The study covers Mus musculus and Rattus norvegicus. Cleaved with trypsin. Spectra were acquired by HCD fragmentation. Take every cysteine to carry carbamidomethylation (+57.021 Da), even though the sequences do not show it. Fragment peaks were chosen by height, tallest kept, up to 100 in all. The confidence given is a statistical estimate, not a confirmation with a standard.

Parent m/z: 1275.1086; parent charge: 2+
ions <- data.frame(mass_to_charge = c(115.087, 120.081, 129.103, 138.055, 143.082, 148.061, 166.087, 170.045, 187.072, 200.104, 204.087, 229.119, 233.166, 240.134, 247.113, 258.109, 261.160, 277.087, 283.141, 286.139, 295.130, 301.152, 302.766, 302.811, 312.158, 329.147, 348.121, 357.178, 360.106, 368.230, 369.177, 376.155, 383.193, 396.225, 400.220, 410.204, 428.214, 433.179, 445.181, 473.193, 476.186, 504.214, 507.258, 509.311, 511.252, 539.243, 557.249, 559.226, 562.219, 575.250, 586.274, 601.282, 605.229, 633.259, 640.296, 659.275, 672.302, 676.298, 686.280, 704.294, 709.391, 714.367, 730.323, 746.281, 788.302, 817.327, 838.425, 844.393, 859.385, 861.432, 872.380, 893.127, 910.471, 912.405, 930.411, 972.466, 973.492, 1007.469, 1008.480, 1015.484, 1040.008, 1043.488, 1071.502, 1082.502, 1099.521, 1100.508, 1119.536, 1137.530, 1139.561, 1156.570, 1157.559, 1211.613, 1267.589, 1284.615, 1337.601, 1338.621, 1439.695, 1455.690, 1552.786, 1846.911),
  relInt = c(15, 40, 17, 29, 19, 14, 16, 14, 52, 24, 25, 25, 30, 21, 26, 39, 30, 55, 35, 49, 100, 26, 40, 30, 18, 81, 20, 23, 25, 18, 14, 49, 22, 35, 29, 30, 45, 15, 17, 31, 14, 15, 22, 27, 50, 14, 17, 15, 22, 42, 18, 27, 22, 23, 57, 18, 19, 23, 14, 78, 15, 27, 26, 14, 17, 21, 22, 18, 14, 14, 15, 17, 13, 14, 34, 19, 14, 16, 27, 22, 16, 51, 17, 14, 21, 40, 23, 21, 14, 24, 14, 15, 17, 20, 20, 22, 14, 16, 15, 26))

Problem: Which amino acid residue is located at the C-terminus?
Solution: Glutamate (E).

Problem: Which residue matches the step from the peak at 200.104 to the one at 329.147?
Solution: Taking the difference yields 129.043, in agreement with glutamate (E), residue mass 129.043.

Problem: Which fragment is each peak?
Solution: 295.130 is y2, 329.147 is b4, 704.294 is b7, 640.296 is b7-CH4SO, 511.252 is b6-CH4SO, 376.155 is int. EVM[Oxidation], 286.139 is int. GEV, 428.214 is b5, 575.250 is b6, 120.081 is imm F, 258.109 is int. AGE, 283.141 is int. PAN, 396.225 is int. PANL, 410.204 is b5-H2O, 400.220 is a5, 1008.480 is y8, 509.311 is int. PANLL, 301.152 is a4, 360.106 is int. DED, 200.104 is b3, 357.178 is int. AGEV, 1119.536 is y9-H2O, 676.298 is a7, 1099.521 is b11, 1137.530 is y9, 1337.601 is y11, 143.082 is b2, 844.393 is a9, 1071.502 is b20(2+), 433.179 is int. GEVM[Oxidation], 115.087 is a2, 872.380 is b9, 686.280 is b7-H2O, 148.061 is y1

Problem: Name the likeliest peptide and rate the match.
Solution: AAGEVM[Oxidation]EPANLLAEEKDEDLLFE
Probability correct: 99%
Other possibilities: none

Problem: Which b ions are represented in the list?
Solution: b2, b3, b4, b5, b6, b7, b9, b11 and b20.

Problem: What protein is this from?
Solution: V-type proton ATPase subunit D (Atp6v1d, P57746, Mus musculus), residues 225 to 247 (not unique: other genes encoding it, 1).

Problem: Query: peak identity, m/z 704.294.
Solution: The peak at m/z 704.294 is b7: the first 7 residues (AAGEVME), charge 1+.